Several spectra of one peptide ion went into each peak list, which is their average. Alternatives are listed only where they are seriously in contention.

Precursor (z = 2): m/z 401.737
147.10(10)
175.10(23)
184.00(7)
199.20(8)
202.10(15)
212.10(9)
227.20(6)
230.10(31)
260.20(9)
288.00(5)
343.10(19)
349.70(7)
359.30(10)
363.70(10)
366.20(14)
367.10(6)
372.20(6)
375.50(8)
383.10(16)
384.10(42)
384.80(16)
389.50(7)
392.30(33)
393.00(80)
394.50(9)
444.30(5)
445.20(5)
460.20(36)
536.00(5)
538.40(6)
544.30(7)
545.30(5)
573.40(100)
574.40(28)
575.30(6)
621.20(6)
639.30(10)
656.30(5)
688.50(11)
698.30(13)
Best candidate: NDLTVLK
Confidence: 0.99
Not ruled out: none in contention
Mods: none | Chemical formula: C35H63N9O12 | Matched intensity: 58% | Bond coverage: 6 of 6 | Taxon: Schizosaccharomyces pombe
Fragment annotation: 147.10: y1; 202.10: a2; 212.10: b2-H2O; 230.10: b2; 260.20: y2; 343.10: b3; 359.30: y3; 393.00: precursor-H2O 2+; 444.30: b4; 460.20: y4; 573.40: y5; 574.40: y5 isotope; 639.30: b6-NH3; 656.30: b6; 688.50: y6

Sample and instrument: The sample was sourced from Schizosaccharomyces pombe. Fragmentation mode: CID. Expect fragment mass errors of up to 0.5 m/z.